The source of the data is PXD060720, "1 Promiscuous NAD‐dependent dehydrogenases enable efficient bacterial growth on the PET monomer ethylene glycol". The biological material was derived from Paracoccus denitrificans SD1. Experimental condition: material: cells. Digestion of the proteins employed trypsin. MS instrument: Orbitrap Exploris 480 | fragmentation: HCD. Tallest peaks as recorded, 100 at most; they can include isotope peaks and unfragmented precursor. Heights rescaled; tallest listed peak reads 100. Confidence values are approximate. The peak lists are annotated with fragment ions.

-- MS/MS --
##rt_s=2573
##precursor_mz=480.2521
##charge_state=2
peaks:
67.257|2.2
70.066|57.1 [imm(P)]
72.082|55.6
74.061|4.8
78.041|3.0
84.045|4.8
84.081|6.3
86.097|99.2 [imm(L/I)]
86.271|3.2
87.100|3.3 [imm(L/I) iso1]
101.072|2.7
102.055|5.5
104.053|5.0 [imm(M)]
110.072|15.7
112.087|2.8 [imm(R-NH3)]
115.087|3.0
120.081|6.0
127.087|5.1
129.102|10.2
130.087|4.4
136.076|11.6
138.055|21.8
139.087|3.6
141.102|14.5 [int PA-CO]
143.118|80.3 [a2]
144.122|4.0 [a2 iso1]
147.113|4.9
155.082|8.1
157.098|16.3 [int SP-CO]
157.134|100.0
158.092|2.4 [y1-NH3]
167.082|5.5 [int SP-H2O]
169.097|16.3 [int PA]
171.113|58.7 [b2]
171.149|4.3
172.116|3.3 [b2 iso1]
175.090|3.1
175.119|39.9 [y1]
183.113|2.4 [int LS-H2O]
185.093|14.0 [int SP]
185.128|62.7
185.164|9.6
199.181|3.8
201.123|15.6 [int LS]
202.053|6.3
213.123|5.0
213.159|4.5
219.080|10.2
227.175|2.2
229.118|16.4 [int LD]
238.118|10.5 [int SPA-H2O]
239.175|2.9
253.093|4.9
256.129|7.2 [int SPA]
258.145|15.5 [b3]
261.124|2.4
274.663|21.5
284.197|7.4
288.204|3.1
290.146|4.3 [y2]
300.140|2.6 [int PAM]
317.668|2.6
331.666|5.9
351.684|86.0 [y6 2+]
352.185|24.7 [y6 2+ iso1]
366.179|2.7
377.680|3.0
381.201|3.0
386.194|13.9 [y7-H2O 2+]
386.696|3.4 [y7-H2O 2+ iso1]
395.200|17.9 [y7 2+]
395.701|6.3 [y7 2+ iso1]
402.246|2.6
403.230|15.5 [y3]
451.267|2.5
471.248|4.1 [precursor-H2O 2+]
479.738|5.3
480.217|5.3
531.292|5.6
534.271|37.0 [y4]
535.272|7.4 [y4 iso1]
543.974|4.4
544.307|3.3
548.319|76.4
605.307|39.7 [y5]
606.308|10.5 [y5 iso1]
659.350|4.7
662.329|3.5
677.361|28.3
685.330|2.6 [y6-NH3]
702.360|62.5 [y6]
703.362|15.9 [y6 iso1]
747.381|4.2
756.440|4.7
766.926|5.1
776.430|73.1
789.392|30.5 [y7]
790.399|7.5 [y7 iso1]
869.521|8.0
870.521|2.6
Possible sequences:
* GLSPAMLDR (very high, 99%)
Share of listed intensity explained: 56%
Taxon: Paracoccus denitrificans
Probable co-eluting peptide: AIVEPYIR, 2+, precursor 480.78. Ions: b2 185.13; b3 284.20; y2 288.20; y3 451.27; y4 548.32; y5 677.36; y6 776.43